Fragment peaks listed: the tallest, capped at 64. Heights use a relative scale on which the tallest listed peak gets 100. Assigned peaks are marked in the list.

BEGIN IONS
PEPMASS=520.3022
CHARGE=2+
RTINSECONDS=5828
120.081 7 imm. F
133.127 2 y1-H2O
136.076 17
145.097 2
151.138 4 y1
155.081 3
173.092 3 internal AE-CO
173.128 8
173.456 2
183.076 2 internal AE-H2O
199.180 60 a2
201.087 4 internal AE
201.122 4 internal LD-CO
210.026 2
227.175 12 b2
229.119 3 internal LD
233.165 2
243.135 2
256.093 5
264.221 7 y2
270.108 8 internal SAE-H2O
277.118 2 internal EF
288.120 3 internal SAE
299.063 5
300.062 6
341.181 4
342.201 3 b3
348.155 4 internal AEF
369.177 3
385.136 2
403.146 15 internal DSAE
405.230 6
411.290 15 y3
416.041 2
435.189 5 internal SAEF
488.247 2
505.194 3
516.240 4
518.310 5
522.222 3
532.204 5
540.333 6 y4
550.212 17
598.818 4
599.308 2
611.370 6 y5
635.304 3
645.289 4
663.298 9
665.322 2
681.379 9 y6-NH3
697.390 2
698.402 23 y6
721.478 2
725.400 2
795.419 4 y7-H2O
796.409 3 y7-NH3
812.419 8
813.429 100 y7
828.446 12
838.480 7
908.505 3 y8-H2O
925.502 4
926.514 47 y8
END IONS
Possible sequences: {"ILDSAEFIK[+4.0251]": 0.99}
Mods: a SILAC label on K9
Molecular formula: C48H74[2H]4N10O15
Calculated mass: 1038.5899 Da
Protein match: General transcription factor II-I (GTF2I, P78347)
Taxon: Homo sapiens
Measured neutral mass: 1038.590 Da

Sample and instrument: The specimen is from Homo sapiens. The study captures proteins bound to CGG repeat RNA inside cells to find regulators of repeat-associated non-AUG (RAN) translation in FXTAS. HEK293T cells were SILAC-labelled, with light cells expressing a PP7-tagged AUG-nLuc control RNA, medium cells a CGG100 repeat RNA and heavy cells a GGGGCC70 repeat RNA. Tagged RNAs were pulled down via FLAG-tagged PP7 coat protein under basal conditions or after thapsigargin-induced stress, in two independent experiments. Experimental condition: strain: HEK293T; material: cells; extract: FLAG pull-down of PP7-tagged RNA. Proteolytic enzyme: trypsin. Spectra were recorded on Orbitrap Fusion using HCD fragmentation.